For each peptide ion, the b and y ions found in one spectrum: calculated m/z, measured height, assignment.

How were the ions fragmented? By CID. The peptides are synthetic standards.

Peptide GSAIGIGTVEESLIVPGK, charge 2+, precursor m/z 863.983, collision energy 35
{301.187, 0.800}(y3) {329.182, 0.020}(b4) {386.203, 0.020}(b5) {400.255, 0.360}(y4) {499.287, 0.050}(b6)
{513.340, 0.050}(y5) {556.309, 0.010}(b7) {626.424, 0.050}(y6) {657.357, 0.020}(b8) {699.896, 0.030}(y14++)
{713.456, 0.060}(y7) {756.425, 0.120}(b9) {791.956, 0.010}(y16++) {842.498, 0.060}(y8) {885.468, 0.010}(b10)
{971.541, 0.230}(y9) {1014.510, 0.030}(b11) {1070.609, 0.090}(y10) {1101.542, 0.040}(b12) {1171.657, 0.090}(y11)
{1214.626, 0.070}(b13) {1228.678, 0.380}(y12) {1327.710, 0.340}(b14) {1341.762, 0.050}(y13) {1398.784, 0.130}(y14)
{1426.779, 1.000}(b15)

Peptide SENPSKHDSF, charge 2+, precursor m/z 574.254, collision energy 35
{166.086, 0.020}(y1) {217.082, 0.220}(b2) {253.118, 0.100}(y2) {331.125, 0.070}(b3) {368.145, 0.010}(y3)
{409.196, 0.140}(y7++) {428.178, 0.020}(b4) {448.199, 0.360}(b8++) {466.217, 1.000}(y8++) {491.715, 0.520}(b9++)
{505.204, 0.150}(y4) {515.210, 0.030}(b5) {530.738, 0.030}(y9++) {633.299, 0.060}(y5) {643.305, 0.030}(b6)
{720.331, 0.070}(y6) {780.363, 0.020}(b7) {817.384, 0.680}(y7) {895.390, 0.150}(b8) {931.427, 0.130}(y8)

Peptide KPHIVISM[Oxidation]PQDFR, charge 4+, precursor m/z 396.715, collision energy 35
{175.119, 0.041}(y1) {219.111, 0.041}(y3++) {226.155, 0.536}(b2) {238.653, 0.021}(b4++) {259.166, 0.021}(b7+++)
{283.140, 0.052}(y4++) {288.187, 0.052}(b5++) {308.177, 0.155}(b8+++) {322.187, 0.351}(y2) {331.666, 0.990}(y5++)
{340.528, 0.320}(b9+++) {344.729, 0.021}(b6++) {363.214, 0.062}(b3) {383.215, 0.680}(b10+++) {388.245, 0.557}(b7++)
{405.184, 0.041}(y6++) {421.557, 0.186}(b11+++) {437.214, 1.000}(y3) {448.700, 0.093}(y7++) {453.568, 0.299}(y11+++)
{461.763, 0.670}(b8++) {470.580, 0.021}(b12+++) {476.298, 0.093}(b4) {505.242, 0.082}(y8++) {510.289, 0.041}(b9++)
{554.776, 0.196}(y9++) {565.273, 0.072}(y4) {574.318, 0.021}(b10++) {575.366, 0.031}(b5) {662.326, 0.402}(y5)
{679.848, 0.021}(y11++) {688.450, 0.021}(b6) {775.482, 0.021}(b7)